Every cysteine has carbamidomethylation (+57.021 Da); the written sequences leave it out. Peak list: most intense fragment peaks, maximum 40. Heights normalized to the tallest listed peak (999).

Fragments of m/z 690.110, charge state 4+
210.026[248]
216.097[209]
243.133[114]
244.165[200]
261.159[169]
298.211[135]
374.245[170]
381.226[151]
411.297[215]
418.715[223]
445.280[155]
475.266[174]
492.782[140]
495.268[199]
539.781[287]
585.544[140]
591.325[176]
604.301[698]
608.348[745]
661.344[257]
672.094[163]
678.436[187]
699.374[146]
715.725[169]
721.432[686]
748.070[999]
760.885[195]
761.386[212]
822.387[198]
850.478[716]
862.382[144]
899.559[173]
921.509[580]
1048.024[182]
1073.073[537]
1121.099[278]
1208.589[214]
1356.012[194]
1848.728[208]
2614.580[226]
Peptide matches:
- LGMTNPPYILDHLEEIAEILNHPK - 90%
Modifications: none; Chemical formula: C125H197N31O37S; Theoretical neutral mass: 2756.4207 Da; Source protein: Threonylcarbamoyladenosine tRNA methylthiotransferase (Y92H12BL.1, Q8MXQ7); Position in protein: 151-174
Fragment ions: 244.165 y(2)+ | 381.226 y(3)+ | 495.268 y(4)+ | 608.348 y(5)+ | 721.432 y(6)+ | 850.478 y(7)+ | 921.509 y(8)+ | 1121.099 y(19)++ | 591.325 y(5)-NH3+ | 699.374 int(PPYILD)

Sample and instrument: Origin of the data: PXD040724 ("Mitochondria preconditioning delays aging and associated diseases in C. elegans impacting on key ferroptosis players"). The sample comes from Caenorhabditis elegans. About 4000 worms per sample lysed with a TissueLyser II, in-solution tryptic digestion, micro-SPE clean-up, LC-MS/MS on a Q Exactive. Experimental condition: material: whole worms; extract: tryptic digest of worm lysate. Digestion of the proteins employed trypsin. Which instrument? Q Exactive.